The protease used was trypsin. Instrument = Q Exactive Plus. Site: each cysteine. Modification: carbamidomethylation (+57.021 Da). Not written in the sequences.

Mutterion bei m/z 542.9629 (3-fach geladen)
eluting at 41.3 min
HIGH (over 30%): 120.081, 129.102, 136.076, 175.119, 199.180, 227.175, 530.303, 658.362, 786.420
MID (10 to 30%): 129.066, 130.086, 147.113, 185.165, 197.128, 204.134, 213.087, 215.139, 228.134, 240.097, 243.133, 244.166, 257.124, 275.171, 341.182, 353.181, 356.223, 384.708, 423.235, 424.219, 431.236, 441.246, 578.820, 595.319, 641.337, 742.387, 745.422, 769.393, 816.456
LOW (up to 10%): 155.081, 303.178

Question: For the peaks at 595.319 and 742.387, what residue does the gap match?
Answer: Gap of 147.068 observed, consistent with residue mass 147.068 for phenylalanine (F).

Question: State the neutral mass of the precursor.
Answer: Applying (m/z − 1.00728) × 3 yields 1625.867 Da.

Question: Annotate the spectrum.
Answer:
175.119  y1 +R
303.178  y2 +Q
431.236  y3 +Q
530.303  y4 +V
658.362  y5 +Q
786.420  y6 +Q
257.124  b2 +QQ
441.246  b4 +LA
595.319  b6 +PG
742.387  b7 +F
641.337  y5-NH3
769.393  y6-NH3
240.097  b2-NH3
353.181  b3-NH3
423.235  b4-H2O
424.219  b4-NH3
155.081  int PG
228.134  int VQ
120.081  F immonium

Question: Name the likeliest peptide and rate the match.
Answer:
* QQLAPGFVQQVQQR 0.99

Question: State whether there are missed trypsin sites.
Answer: Zero.

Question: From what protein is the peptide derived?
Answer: J domain-containing protein (PHATRDRAFT_18036, B7FRV0), residues 200 to 213.

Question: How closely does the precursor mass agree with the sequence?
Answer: m/z calculated: 542.9619. Resulting error: +1.9 ppm.

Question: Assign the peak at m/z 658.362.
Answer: mz=658.362; ion=y5; description=the last 5 residues (QVQQR), charge 1+